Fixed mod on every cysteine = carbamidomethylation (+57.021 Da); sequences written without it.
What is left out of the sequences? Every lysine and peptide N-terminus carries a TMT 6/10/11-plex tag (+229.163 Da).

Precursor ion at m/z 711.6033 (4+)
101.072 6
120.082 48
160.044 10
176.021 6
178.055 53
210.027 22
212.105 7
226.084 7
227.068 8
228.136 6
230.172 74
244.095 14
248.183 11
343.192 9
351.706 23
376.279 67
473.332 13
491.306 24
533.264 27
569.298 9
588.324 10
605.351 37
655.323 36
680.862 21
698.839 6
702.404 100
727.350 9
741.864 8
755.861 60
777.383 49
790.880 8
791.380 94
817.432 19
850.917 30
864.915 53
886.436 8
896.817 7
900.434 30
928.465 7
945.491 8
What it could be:
1. GMDSCKGDSGGAFAVQDPNDK, near certain
PTMs: only the fixed ones
Elemental formula: C110[13C]12H194N29[15N]3O41S2
Matched intensity: 75%
Bonds covered: 15 of 20
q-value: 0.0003
Organism: Homo sapiens
Marked peaks:
101.072 6 imm(Q)
120.082 48 imm(F)
160.044 10 none
176.021 6 none
178.055 53 none
210.027 22 none
212.105 7 internal-PN
226.084 7 none
227.068 8 none
228.136 6 internal-VQ
230.172 74 intact tag
244.095 14 internal-QD
248.183 11 none
343.192 9 y(4)-NH3++
351.706 23 y(4)++
376.279 67 y(1)
473.332 13 none
491.306 24 y(2)
533.264 27 b(3)
569.298 9 b(6)++
588.324 10 y(3)-NH3
605.351 37 y(3)
655.323 36 b(8)++
680.862 21 none
698.839 6 b(9)++
702.404 100 y(4)
727.350 9 b(10)++
741.864 8 none
755.861 60 b(11)++
777.383 49 none
790.880 8 none
791.380 94 b(12)++
817.432 19 y(5)
850.917 30 none
864.915 53 b(13)++
886.436 8 none
896.817 7 none
900.434 30 b(14)++
928.465 7 y(6)-NH3
945.491 8 y(6)

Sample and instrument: The study covers Homo sapiens and Rattus norvegicus. Protein cleavage by trypsin. Instrument used: Orbitrap Fusion Lumos. Fragmentation used: HCD.